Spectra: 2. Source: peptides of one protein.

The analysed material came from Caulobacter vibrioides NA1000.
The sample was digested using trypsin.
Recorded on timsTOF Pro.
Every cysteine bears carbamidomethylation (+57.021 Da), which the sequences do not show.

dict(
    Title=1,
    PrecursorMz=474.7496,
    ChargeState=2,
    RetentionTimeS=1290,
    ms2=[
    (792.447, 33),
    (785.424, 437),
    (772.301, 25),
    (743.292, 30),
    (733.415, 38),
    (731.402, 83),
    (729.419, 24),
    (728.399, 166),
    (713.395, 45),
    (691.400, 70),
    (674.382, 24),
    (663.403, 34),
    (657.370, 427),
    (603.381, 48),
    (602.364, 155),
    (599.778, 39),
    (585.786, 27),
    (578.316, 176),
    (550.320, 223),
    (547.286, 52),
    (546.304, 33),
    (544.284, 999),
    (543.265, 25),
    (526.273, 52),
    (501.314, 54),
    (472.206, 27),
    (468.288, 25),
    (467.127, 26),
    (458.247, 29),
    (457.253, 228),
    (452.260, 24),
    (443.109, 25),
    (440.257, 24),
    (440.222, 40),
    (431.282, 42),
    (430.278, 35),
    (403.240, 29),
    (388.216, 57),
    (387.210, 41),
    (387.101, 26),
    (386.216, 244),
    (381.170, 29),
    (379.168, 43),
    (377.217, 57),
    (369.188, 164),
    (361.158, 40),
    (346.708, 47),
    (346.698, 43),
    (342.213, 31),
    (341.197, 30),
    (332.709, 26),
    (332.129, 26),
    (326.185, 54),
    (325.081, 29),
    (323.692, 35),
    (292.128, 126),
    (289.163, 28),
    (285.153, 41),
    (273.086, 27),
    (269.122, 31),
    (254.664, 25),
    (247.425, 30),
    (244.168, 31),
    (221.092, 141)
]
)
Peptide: YGALSAPGGR 99%
Fragment annotation:
b2: 221.092
y3: 289.163
b3: 292.128
y4-NH3: 369.188
y4: 386.216
b4-H2O: 387.210
y5-NH3: 440.222
y5: 457.253
y6-H2O: 526.273
y6: 544.284
y7: 657.370
y8: 728.399
y9: 785.424
Likely also present: RHVGQIETAAALR [z=3] - y4 430.278, y5 501.314, b5 578.316, y6 602.364, b6 691.400, y7 731.402

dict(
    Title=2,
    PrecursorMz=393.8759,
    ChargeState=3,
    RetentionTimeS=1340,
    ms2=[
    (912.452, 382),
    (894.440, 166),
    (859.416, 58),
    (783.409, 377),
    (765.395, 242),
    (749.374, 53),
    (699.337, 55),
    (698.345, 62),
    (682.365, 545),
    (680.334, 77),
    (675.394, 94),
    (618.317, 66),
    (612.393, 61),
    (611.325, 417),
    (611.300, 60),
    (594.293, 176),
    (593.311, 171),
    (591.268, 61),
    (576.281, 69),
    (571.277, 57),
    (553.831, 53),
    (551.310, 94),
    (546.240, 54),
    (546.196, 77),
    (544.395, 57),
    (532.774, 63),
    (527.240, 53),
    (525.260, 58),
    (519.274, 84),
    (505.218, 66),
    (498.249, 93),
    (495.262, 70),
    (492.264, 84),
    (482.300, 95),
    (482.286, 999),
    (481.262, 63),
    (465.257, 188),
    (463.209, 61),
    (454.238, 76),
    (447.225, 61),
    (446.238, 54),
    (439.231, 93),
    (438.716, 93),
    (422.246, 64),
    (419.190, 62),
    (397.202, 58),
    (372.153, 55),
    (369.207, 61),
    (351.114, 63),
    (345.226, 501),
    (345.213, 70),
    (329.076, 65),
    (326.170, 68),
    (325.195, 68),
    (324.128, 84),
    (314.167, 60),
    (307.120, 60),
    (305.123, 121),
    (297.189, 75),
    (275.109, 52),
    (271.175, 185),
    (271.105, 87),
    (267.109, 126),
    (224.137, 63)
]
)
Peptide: PGLETAEHGLR 99%
Fragment annotation:
internal EH: 267.109
y2-NH3: 271.175
internal EHG: 324.128
y3: 345.226
b4: 397.202
y4-NH3: 465.257
y4: 482.286
b5: 498.249
y10-H2O^2: 532.774
y5-H2O: 593.311
y5-NH3: 594.293
y5: 611.325
b7-H2O: 680.334
y6: 682.365
b7: 698.345
y7-H2O: 765.395
y7: 783.409
y8-H2O: 894.440
y8: 912.452

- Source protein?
  histidine kinase (CCNA_03003, A0A0H3CB64).

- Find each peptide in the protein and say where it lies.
  PGLETAEHGLR (2-12), YGALSAPGGR (469-478).

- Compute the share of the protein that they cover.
  21 of 556 residues, which is 4%.